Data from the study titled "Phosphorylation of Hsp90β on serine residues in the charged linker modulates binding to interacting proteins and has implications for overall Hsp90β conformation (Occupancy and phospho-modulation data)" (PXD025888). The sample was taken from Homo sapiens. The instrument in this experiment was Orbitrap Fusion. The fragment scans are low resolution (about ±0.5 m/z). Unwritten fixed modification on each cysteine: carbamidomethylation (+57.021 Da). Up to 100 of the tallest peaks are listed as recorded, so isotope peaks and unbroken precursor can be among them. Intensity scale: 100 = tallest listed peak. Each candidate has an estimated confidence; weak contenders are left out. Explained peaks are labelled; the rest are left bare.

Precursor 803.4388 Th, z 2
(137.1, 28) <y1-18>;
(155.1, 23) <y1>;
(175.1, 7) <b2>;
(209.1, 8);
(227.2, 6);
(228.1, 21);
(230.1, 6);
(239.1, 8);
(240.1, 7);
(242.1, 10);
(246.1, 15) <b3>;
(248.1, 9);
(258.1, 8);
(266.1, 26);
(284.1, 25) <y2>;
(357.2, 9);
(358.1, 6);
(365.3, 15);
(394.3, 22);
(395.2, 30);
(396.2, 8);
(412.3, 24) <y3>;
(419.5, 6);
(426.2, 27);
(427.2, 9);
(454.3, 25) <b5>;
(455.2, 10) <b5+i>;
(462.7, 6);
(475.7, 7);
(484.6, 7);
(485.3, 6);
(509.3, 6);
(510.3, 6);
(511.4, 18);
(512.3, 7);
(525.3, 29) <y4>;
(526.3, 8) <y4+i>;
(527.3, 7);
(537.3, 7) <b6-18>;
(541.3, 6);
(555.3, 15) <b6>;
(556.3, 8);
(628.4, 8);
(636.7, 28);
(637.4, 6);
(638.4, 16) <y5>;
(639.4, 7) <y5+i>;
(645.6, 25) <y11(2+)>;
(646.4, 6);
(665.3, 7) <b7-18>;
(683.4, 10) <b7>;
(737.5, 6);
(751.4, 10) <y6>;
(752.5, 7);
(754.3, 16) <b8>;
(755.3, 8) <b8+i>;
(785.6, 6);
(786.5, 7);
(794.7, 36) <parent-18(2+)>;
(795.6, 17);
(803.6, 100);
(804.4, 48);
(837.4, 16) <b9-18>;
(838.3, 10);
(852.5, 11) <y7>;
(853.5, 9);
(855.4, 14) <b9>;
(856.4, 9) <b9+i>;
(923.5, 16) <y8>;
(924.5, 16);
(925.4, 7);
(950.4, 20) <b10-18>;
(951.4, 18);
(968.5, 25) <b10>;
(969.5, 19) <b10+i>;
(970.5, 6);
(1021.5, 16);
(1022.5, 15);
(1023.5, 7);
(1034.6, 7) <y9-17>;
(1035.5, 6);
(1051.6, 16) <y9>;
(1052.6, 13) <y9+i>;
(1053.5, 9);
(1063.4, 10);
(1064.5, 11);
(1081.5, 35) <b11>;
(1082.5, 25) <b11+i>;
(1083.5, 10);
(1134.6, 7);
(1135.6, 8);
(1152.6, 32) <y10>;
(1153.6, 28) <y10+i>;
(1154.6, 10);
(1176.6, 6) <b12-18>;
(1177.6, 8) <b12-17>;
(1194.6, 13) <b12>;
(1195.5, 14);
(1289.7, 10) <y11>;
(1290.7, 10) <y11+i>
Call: SSAAHTQATLLLQEK(+8.01)
Match confidence: secure, 99%
Modified residues: a heavy SILAC label on K15; Backbone bonds with an ion: 13 of 14; Protein: Hyaluronan mediated motility receptor (HMMR, O75330); Protein positions: 430-444; Taxon: Homo sapiens; Precursor neutral mass: 1604.863 Da; Order not shown by the fragments: none